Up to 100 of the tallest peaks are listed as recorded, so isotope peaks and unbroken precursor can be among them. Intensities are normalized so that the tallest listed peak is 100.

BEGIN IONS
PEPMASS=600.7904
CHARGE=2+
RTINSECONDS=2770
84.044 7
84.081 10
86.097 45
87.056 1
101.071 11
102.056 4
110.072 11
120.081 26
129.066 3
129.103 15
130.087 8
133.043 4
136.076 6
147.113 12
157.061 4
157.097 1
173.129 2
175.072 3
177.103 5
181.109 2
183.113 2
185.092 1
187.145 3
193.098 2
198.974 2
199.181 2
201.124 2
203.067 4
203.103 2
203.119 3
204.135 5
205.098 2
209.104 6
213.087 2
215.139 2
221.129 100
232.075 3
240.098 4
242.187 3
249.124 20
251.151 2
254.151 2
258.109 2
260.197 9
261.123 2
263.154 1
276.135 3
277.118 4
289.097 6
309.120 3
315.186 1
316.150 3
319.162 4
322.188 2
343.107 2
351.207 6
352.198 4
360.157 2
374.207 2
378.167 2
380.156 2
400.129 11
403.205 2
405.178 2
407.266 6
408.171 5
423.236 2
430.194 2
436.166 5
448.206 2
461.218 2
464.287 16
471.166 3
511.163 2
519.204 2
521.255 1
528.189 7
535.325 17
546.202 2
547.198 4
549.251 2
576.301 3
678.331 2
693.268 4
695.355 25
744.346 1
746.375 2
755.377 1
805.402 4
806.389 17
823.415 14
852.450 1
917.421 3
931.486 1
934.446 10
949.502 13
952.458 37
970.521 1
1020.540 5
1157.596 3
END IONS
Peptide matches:
1) TFEQC[+57.0215]AGFLK 99%
Elemental formula: C54H81N13O16S
Share of listed intensity explained: 70%
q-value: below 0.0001
Neutral mass: 1199.566 Da
Peak annotations: [(221.129, "a2"), (86.097, "L/I immonium"), (952.458, "y8"), (120.081, "F immonium"), (695.355, "y6"), (249.124, "b2"), (806.389, "y7-NH3"), (535.325, "y5"), (464.287, "y4"), (129.103, "y1-H2O"), (823.415, "y7"), (147.113, "y1"), (101.071, "Q immonium"), (84.081, "K-NH3 immonium"), (934.446, "y8-H2O"), (260.197, "y2"), (130.087, "y1-NH3"), (84.044, "E-H2O immonium"), (289.097, "int(QC[+57.0215])"), (407.266, "y3"), (436.166, "int(C[+57.0215]AGF)"), (177.103, "int(GF-CO)"), (240.098, "int(EQ-H2O)"), (102.056, "E immonium"), (133.043, "C(cam) immonium"), (277.118, "int(FE)"), (129.066, "int(AG)"), (276.135, "int(AGF)"), (232.075, "int(C[+57.0215]A)"), (242.187, "y2-H2O"), (258.109, "int(EQ)"), (360.157, "b3-H2O"), (205.098, "int(GF)"), (405.178, "int(FEQ)"), (378.167, "b3"), (678.331, "y6-NH3")]

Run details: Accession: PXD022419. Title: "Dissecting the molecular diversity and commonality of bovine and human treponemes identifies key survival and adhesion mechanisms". Sample conditions: organism: Treponema phagedenis; material: cell pellet. The protease here was trypsin. Spectra from Q Exactive.